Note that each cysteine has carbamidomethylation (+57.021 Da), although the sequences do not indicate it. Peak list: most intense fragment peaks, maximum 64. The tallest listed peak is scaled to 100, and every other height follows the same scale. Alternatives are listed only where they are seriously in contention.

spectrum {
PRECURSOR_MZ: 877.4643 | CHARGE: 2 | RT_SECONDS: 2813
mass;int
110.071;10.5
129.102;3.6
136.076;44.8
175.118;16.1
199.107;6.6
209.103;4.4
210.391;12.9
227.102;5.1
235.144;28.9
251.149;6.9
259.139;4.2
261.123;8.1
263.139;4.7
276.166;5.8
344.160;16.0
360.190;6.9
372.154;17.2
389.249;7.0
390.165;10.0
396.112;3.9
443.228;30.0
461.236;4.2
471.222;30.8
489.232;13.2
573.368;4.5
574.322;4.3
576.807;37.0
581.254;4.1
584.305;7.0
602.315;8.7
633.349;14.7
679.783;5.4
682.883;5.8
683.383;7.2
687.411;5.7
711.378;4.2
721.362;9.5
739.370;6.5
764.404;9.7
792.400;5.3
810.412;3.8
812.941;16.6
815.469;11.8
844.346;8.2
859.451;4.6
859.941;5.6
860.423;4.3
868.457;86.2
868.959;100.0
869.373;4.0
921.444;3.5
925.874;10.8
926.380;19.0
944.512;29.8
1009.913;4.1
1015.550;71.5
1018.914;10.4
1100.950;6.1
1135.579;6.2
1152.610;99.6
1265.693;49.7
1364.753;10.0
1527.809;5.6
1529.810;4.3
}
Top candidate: EPYVIHAEQNALLTR
Posterior probability: 99%
Runners-up: none close
Calculated mass: 1752.9159 Da
Bond coverage: 13 of 14
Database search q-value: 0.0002
Source protein: dCMP deaminase (LOC116286949, A0A6P8H219)
Position in protein: 385-399
Precursor neutral mass: 1752.914 Da
Fragment assignments:
ion	m/z
y1	175.12
y2	276.17
y3	389.25
y5	573.37
y6	687.41
y7	815.47
y8	944.51
y9	1015.55
y10	1152.61
y10++	576.81
y11	1265.69
y11++	633.35
y12	1364.75
y12++	682.88
y13	1527.81
y14++	812.94
b2	227.10
b3	390.17
b4	489.23
b5	602.32
b6	739.37
b7	810.41
y2-NH3	259.14
y10-NH3	1135.58
b3-H2O	372.15
b4-H2O	471.22
b5-H2O	584.31
b6-H2O	721.36
b7-H2O	792.40
b8-H2O	921.44
a2	199.11
a4	461.24
a5	574.32
a6	711.38
parent-H2O++	868.46
HA internal	209.10
YV-CO internal	235.14
IH internal	251.15
PY internal	261.12
YV internal	263.14
PYV internal	360.19
imm. H	110.07
imm. Y	136.08
y12++ M+1	683.38
parent-H2O++ M+1	868.96

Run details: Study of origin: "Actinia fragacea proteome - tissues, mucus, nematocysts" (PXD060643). Sample origin: Actinia fragacea. Sample details: material: nematocysts; extract: SDT buffer protein extract, trypsin digest. The enzyme used for digestion was trypsin. MS/MS acquired on Q Exactive HF.